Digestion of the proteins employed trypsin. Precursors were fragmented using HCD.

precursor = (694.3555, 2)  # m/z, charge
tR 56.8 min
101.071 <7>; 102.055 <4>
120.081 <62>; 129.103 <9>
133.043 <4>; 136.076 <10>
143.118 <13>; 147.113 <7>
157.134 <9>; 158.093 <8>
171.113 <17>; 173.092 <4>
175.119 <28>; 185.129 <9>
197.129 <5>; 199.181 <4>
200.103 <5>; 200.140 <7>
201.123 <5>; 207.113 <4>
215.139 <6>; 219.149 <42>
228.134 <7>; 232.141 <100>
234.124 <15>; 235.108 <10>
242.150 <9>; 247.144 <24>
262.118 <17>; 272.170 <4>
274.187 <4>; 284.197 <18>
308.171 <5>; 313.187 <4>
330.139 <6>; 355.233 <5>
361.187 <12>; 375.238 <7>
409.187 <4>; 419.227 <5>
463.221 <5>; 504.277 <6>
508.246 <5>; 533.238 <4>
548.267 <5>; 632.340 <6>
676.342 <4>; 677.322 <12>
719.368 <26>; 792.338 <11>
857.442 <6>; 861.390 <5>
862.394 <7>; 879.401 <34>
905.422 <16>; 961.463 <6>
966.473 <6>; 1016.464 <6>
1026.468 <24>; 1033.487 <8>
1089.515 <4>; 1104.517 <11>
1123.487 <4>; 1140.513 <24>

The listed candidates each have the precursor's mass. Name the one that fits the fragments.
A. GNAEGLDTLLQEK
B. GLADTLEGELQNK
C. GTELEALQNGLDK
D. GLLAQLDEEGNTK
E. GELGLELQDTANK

Choice D, GLLAQLDEEGNTK. Matched b and y ion counts: 1 for A, 3 for B, 1 for C, 10 for D and 2 for E.

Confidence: 99%
Peak annotations: {"147.113": "y1", "419.227": "y4", "548.267": "y5", "792.338": "y7", "905.422": "y8", "1033.487": "y9", "1104.517": "y10", "171.113": "b2", "284.197": "b3", "355.233": "b4", "129.103": "y1-18", "143.118": "a2", "101.071": "imm(Q)", "102.055": "imm(E)"}
Probably mixed in: VFNFC[+57.0215]SQETVR [z=2] - y1 175.119, b2 247.144, y2 274.187, b3 361.187, y3 375.238, y4 504.277, y5 632.340, y6 719.368, y7 879.401, y8 1026.468, y9 1140.513